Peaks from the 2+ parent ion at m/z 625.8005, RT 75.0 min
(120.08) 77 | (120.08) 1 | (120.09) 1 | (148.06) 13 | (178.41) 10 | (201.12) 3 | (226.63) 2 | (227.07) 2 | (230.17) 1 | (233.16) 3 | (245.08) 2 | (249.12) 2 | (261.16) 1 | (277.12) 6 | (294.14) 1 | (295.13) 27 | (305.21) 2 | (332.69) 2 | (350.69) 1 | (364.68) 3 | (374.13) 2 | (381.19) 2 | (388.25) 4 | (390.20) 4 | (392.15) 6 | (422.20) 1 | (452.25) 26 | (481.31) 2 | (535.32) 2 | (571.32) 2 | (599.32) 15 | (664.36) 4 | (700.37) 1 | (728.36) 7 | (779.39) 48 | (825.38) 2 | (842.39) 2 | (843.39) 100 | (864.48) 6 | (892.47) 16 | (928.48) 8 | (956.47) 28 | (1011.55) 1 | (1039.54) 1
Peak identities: 148.06 [y1 +E], 295.13 [y2 +F], 452.25 [b1 +[+304.2071]-M[+15.9949]], 599.32 [b2 +F], 728.36 [b3 +E], 843.39 [b4 +D], 956.47 [b5 +L], 277.12 [y2-H2O], 390.20 [y3-H2O], 535.32 [b2-CH4SO], 664.36 [b3-CH4SO], 779.39 [b4-CH4SO], 825.38 [b4-H2O], 892.47 [b5-CH4SO], 1039.54 [b6-CH4SO], 571.32 [a2], 700.37 [a3], 928.48 [a5], 227.07 [int(ED-H2O)], 233.16 [int(LF-CO)], 245.08 [int(ED)], 261.16 [int(LF)], 374.13 [int(FED-H2O)], 392.15 [int(FED)], 120.08 [immonium F], 305.21 [tag ion]
Peptide matches:
1. [+304.2071]-M[+15.9949]FEDLFE - almost certain
Modified residues: a TMTpro tag on the N-terminus and oxidation on M1 | Theoretical neutral mass: 1249.5861 Da | Cleavages seen: 6 of 6 | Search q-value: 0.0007 | From protein: General transcription factor IIE subunit 1 (GTF2E1, P29083) | Taxon: Homo sapiens | Order taken from the database: none

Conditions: Species: Homo sapiens. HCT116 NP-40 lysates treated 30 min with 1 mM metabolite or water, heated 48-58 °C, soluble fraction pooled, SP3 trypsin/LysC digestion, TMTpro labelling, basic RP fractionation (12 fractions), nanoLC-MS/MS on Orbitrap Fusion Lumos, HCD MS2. Recorded for this sample: strain: HCT116; material: cell lysate; extract: soluble fraction after 48-58 °C heat gradient; multiplexed treatments: water control, O-acetyl-ADP-ribose, ADP-ribose, nicotinamide, NAD, AMP (1 mM each). enzyme=trypsin. Instrument used: Orbitrap Fusion Lumos. Fragmentation used: HCD.